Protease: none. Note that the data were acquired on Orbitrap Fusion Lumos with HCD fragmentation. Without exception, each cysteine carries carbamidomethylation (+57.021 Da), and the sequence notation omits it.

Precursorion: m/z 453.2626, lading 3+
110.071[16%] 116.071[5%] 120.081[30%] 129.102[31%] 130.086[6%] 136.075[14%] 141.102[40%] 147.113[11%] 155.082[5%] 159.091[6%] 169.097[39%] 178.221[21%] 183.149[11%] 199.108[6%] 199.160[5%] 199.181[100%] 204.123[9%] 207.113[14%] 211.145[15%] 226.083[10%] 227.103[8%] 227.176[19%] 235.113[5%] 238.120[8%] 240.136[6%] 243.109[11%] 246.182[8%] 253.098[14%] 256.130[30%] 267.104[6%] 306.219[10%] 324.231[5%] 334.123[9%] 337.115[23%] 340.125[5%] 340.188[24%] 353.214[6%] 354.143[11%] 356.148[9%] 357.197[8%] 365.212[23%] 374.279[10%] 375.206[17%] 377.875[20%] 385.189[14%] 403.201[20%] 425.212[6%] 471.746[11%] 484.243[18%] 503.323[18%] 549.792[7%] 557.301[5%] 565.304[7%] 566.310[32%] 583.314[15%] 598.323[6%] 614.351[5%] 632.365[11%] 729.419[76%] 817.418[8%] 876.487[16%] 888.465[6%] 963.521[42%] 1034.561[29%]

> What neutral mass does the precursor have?
It is 1356.766 Da, since (m/z − 1.00728) × 3 gives that value.

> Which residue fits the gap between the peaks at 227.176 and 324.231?
A gap of 97.055 fits proline (P), residue mass 97.053.

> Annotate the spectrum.
* 120.081 = imm(F)
* 129.102 = y1-H2O
* 130.086 = y1-NH3
* 141.102 = int. PA-CO
* 147.113 = y1
* 169.097 = int. PA
* 183.149 = int. IP-CO
* 199.108 = int. PE-CO
* 199.181 = a2
* 211.145 = int. IP
* 227.103 = int. PE
* 227.176 = b2
* 238.120 = int. PAS-H2O
* 246.182 = y2
* 256.130 = int. PAS
* 306.219 = b3-H2O
* 324.231 = b3
* 356.148 = int. PEE
* 365.212 = y6++
* 374.279 = y3
* 377.875 = y10+++
* 403.201 = int. PASF
* 484.243 = int. PEEK
* 503.323 = y4
* 557.301 = y10-H2O++
* 566.310 = y10++
* 583.314 = int. PEEKV
* 614.351 = y5-H2O
* 632.365 = y5
* 729.419 = y6
* 876.487 = y7
* 963.521 = y8
* 1034.561 = y9

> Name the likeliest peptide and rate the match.
LIPASFPEEKVK, 0.99